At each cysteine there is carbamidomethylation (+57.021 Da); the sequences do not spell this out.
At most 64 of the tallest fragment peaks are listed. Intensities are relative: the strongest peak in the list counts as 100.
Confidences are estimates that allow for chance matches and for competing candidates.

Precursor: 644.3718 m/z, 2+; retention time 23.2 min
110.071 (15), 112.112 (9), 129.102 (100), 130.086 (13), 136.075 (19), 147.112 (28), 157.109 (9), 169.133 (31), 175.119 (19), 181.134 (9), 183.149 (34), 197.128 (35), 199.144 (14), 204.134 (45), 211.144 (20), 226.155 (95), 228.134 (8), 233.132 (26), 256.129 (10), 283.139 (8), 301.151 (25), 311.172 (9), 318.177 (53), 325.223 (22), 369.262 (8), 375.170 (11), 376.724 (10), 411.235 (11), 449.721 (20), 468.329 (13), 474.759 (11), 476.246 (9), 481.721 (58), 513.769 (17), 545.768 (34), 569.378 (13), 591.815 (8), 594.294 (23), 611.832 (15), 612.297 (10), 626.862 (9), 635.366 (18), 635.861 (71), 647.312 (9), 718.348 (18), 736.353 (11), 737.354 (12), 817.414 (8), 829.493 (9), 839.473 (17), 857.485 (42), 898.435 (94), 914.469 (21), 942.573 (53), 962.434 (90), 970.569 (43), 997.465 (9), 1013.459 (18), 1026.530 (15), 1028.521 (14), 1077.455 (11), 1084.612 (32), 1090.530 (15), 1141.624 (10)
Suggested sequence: RIVVTNSSINGK (0.99)
Mods: none | Molecular formula: C54H98N18O18 | Explained intensity: 38% | Cleavages seen: 7 of 11 | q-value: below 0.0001 | Observed mass: 1286.729 Da | Order taken from the database: R1-V3, N6-S8
Matched peaks:
y1-18 129.102
y1-17 130.086
y1 147.112
y2 204.134
y3-17 301.151
y3 318.177
b3 369.262
b7-18^2+ 376.724
b4 468.329
b5 569.378
precursor-18^2+ 635.366
precursor-17^2+ 635.861
a8 829.493
b8-18 839.473
b8 857.485
a9 942.573
b9 970.569
b10 1084.612
b11 1141.624
Probable co-eluting peptide: VPKPM(ox)AGMHFR/2 at m/z 643.83, with y1 175.119, b2 197.128, b3 325.223, y5 647.312, y6 718.348, y8 962.434, y9 1090.530

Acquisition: The sample was taken from Prevotella intermedia ATCC 25611 = DSM 20706. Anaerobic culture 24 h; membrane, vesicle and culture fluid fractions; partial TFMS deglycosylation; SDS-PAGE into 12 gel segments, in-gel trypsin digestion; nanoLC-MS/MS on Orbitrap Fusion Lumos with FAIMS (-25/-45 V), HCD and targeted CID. Conditions of this sample: strain: ATCC 25611; medium: brain-heart infusion and tryptic soy broth with hemin, vitamin K and cysteine; time: 24 h growth. The digestion used trypsin. These spectra were measured on Orbitrap Fusion Lumos.